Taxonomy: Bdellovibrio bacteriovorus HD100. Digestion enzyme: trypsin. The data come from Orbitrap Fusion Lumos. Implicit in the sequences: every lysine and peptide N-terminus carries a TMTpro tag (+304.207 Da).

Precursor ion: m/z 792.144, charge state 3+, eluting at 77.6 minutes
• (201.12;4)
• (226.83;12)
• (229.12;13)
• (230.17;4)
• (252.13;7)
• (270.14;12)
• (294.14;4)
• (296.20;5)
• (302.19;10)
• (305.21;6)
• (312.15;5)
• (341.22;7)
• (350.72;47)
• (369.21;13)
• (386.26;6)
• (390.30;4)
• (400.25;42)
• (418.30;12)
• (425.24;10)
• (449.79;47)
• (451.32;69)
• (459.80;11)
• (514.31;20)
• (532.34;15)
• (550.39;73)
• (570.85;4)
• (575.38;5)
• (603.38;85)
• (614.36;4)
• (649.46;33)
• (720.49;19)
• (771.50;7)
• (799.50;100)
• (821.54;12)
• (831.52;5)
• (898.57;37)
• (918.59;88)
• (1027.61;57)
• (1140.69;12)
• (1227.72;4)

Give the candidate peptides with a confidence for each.
INAPVVEISTQPTAVVK
Estimated confidence: 99%

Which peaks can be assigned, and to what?
451.32 is y1, 550.39 is y2, 649.46 is y3, 720.49 is y4, 821.54 is y5, 918.59 is y6, 459.80 is y6^2, 418.30 is b1, 532.34 is b2, 603.38 is b3, 799.50 is b5, 898.57 is b6, 1027.61 is b7, 1140.69 is b8, 1227.72 is b9, 390.30 is a1, 575.38 is a3, 771.50 is a5, 201.12 is internal IS, 229.12 is internal VE, 252.13 is internal PTA-H2O, 270.14 is internal PTA, 296.20 is internal PVV, 369.21 is internal PTAV, 425.24 is internal PVVE, 305.21 is intact tag

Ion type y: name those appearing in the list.
y1, y2, y3, y4, y5 and y6.

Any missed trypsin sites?
It has none.